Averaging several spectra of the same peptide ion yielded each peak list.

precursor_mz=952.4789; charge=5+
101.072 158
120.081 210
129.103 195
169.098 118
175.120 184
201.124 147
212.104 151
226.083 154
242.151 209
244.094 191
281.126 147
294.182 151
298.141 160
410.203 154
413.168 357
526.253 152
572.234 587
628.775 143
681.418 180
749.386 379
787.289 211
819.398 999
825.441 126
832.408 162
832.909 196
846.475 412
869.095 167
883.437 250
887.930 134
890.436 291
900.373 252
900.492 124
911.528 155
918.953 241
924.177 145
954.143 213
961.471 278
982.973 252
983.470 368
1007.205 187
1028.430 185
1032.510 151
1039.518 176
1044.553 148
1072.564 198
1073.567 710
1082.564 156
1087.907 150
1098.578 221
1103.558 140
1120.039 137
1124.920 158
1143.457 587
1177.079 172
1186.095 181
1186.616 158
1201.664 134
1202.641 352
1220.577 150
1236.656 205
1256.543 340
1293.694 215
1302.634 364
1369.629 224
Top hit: TVHC(+57.02)C(+57.02)ELQDILQNQYSALITNIGKGDHTTFVKPNIPATGEFK
P(correct): 90%
Modifications: carbamidomethylation on C4 and carbamidomethylation on C5
Calculated monoisotopic mass: 4757.3582 Da
Share of listed intensity explained: 36%
Bond coverage: 15 of 41
Protein match: Hydrogenase-2 large chain (hybC, P0ACE0)
Fragment matches: y2 at 294.182, y7 at 749.386, y10 at 1073.567, y11 at 1201.664, y20++ at 1072.564, y23++ at 1236.656, y28+++ at 1007.205, y30+++ at 1087.907, b2 at 201.124, b6 at 787.289, b7 at 900.373, b8 at 1028.430, b9 at 1143.457, b9++ at 572.234, b10 at 1256.543, b10++ at 628.775, b11 at 1369.629, y1-H2O at 129.103, imm Q at 101.072, imm F at 120.081

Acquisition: The sample was obtained from Escherichia coli. The fragmentation method was HCD.